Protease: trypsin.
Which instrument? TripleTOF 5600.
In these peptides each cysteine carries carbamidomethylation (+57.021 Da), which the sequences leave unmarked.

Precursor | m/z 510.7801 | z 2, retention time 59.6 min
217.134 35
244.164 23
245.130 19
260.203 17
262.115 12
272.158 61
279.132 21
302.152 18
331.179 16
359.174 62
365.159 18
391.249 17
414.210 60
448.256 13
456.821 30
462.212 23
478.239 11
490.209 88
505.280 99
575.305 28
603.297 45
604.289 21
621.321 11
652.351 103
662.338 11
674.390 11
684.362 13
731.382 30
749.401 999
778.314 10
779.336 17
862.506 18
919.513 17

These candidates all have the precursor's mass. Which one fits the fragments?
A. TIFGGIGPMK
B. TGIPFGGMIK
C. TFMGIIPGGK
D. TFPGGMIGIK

B
Matched b and y ions: 1 for A, 6 for B, 1 for C and 1 for D.

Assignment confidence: very high
What each peak is:
217.13 → internal PF-CO
244.16 → a3
245.13 → internal PF
272.16 → b3
302.15 → internal PFG
359.17 → internal PFGG
448.26 → y4
490.21 → internal PFGGM
505.28 → y5
603.30 → internal PFGGMI
652.35 → y6
749.40 → y7
919.51 → y9